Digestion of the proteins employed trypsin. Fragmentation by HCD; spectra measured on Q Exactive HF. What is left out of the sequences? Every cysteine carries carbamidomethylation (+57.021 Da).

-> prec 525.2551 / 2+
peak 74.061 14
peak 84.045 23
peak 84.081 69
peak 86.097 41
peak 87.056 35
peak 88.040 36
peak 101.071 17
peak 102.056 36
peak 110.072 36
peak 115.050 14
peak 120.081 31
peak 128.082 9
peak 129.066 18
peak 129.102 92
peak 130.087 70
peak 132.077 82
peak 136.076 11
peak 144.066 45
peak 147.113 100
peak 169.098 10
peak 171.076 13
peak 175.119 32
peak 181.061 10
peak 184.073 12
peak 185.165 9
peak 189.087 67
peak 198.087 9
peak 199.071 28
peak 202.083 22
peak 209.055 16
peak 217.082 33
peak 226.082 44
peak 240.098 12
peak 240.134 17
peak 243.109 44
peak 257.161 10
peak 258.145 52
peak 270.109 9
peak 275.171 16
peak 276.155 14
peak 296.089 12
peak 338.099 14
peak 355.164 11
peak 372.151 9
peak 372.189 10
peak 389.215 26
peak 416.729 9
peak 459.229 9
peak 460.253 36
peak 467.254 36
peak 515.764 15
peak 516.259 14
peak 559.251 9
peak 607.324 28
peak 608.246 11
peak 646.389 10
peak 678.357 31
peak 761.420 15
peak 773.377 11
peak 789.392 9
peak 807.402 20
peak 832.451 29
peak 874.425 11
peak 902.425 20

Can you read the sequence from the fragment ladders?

A neutral mass of 1048.496 Da follows from the precursor at m/z 525.2551 with charge 2+.

The y series goes from the C-terminus, and its starting value is water plus a proton (19.018):
y1 147.113: +128.095 = K
y2 275.171: +128.058 = Q
y3 389.215: +114.044 = N
y4 460.253: +71.038 = A
y5 607.324: +147.071 = F
y6 678.357: +71.033 = A
y7 807.402: +129.045 = E
The last y ion falls 242.10 short of MH+, which corresponds to maybe N + Q; order not shown

b series, read from the N-terminus, starting from a proton (1.007):
b2 243.109: +242.102 = maybe N + Q; order not shown
b3 372.151: +129.042 = E

These singly charged ions give only part of the sequence: <242.102>EAFANQK.

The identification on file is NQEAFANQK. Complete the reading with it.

- NQ: calculated 242.102, observed 242.102
Whole peptide: calculated 1048.494 Da, measured 1048.496.

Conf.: secure
Marked peaks: y1+ (147.113); y2+ (275.171); y3+ (389.215); y4+ (460.253); y5+ (607.324); y6+ (678.357); y7+ (807.402); b2+ (243.109); b3+ (372.151); y1-H2O+ (129.102); y1-NH3+ (130.087); y2-H2O+ (257.161); y2-NH3+ (258.145); y3-NH3+ (372.189); y7-H2O+ (789.392); y8-H2O++ (459.229); b2-NH3+ (226.082); a1+ (87.056); Imm-E-H2O (84.045); Imm-K-NH3 (84.081); Imm-Q (101.071); Imm-E (102.056); Imm-F (120.081)